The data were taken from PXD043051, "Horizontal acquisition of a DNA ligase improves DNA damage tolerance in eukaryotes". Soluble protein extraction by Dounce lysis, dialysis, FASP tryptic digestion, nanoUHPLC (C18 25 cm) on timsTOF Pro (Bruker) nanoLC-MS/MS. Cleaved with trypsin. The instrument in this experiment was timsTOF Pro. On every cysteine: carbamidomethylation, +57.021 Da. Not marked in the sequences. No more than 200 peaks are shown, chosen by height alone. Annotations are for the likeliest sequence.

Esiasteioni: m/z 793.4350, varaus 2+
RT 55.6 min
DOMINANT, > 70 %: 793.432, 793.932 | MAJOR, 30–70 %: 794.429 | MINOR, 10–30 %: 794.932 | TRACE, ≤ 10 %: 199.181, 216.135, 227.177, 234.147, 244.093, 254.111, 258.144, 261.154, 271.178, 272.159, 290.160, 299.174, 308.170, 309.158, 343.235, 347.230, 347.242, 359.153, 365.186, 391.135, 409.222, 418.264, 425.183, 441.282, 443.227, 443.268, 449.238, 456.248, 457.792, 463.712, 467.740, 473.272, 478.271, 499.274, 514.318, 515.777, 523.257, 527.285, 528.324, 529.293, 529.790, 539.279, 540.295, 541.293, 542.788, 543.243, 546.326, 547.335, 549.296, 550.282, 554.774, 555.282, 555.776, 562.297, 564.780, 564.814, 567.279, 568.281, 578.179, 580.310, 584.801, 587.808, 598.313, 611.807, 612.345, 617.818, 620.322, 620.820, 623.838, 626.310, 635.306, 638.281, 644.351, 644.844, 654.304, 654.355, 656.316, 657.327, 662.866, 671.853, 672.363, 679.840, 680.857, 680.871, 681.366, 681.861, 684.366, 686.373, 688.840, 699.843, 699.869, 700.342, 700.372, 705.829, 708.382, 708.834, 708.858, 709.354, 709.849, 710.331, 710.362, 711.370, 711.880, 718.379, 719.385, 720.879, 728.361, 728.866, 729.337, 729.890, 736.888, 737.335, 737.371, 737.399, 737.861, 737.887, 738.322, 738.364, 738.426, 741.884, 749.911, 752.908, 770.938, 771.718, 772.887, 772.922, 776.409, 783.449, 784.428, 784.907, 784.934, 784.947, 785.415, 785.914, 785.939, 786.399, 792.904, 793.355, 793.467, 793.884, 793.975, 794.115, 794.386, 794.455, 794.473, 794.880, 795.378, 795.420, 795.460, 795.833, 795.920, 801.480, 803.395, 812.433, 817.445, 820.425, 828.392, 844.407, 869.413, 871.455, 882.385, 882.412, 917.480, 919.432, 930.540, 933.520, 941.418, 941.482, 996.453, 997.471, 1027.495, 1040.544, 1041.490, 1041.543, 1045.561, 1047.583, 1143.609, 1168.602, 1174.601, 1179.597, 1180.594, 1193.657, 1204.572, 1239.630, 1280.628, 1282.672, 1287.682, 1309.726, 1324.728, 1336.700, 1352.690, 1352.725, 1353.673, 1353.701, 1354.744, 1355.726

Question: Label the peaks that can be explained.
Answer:
234.147	y2 +SK
347.230	y3 +L
418.264	y4 +A
546.326	y5 +Q
817.445	y7 +RD
930.540	y8 +L
1045.561	y9 +D
1174.601	y10 +E
587.808	y10 2+
1287.682	y11 +L
644.351	y11 2+
708.382	y12 2+ +Q
736.888	y13 2+ +G
299.174	b3 +LGQ
541.293	b5 +LE
656.316	b6 +D
1040.544	b9 +LRD
1168.602	b10 +Q
584.801	b10 2+
1239.630	b11 +A
620.322	b11 2+
1352.725	b12 +L
216.135	y2-H2O
528.324	y5-H2O
529.293	y5-NH3
699.869	y12-NH3 2+
611.807	b11-NH3 2+
711.370	b13-H2O 2+
711.880	b13-NH3 2+
271.178	a3
1324.728	a12
784.428	prec-H2O 2+
784.907	prec-NH3 2+
793.432	prec 2+
244.093	internal DQ
272.159	internal ALS
620.820	b11 2+ iso1
700.372	y12-NH3 2+ iso1
784.934	prec-H2O 2+ iso1
785.415	prec-NH3 2+ iso1
785.914	prec-NH3 2+ iso2
793.932	prec 2+ iso1
1041.543	b9 iso1

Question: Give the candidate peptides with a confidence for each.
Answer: LGQLEDLRDQALSK
Assignment confidence: 0.99